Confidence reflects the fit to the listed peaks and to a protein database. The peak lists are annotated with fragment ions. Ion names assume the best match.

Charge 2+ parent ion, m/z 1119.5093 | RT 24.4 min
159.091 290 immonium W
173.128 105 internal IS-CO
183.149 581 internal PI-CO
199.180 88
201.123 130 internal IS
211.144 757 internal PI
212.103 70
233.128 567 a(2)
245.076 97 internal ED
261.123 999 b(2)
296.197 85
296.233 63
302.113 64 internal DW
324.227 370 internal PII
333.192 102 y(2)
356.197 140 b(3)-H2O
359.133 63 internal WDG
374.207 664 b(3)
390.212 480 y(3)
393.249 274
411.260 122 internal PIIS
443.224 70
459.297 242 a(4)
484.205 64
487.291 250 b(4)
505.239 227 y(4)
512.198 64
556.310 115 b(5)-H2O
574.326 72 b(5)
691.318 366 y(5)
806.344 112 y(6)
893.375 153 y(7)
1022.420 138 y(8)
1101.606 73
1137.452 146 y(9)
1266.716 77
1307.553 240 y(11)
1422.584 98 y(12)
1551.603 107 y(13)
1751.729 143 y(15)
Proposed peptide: YPIISIEDGLDESDWDGWK
Estimated confidence: probable
Modifications: none
Calculated mass: 2237.0164 Da
Mass error: -5.5 ppm
Intensity explained: 90%
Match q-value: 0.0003
Neutral mass: 2237.004 Da
Residues the ladder does not order: Y1-P2, G9-L10, W18-K19

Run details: enzyme=trypsin. Instrument: Q Exactive; fragmentation: HCD.